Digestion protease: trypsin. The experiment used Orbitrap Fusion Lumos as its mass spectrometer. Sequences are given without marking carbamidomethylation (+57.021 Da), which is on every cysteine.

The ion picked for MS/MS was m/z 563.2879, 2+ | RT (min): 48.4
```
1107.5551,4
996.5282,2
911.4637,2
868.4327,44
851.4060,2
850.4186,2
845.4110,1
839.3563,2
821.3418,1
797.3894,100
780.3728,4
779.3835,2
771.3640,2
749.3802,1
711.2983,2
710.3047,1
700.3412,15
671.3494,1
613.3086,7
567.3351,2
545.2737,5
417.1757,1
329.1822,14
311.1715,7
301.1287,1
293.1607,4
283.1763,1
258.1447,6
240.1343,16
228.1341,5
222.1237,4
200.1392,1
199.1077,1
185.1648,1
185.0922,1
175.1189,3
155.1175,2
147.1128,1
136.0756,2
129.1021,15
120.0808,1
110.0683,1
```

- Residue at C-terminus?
  Residue: arginine (R).

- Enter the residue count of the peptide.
  Length: 10 residues.

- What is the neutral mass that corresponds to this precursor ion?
  Computed: 1124.561 Da. Method: (m/z − 1.00728) × 2.

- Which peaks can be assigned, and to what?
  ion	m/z
y7	797.3894
y8	868.4327
b2-H2O	240.1343
y6	700.3412
b3	329.1822
b3-H2O	311.1715
y5	613.3086
b2	258.1447
y7-NH3	780.3728
y1	175.1189
y7-H2O	779.3835
y9	996.5282
y8-NH3	851.4060
y8-H2O	850.4186
int PS	185.0922
int KA	200.1392
immonium F	120.0808

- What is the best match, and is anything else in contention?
  EKAPSGSFFR [99%]

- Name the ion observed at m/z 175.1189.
  The ion y1 gives the peak at m/z 175.1189; it corresponds to the last residue (R), charge 1+.

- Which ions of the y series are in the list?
  y1, y5, y6, y7, y8 and y9.

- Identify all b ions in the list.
  b2 and b3.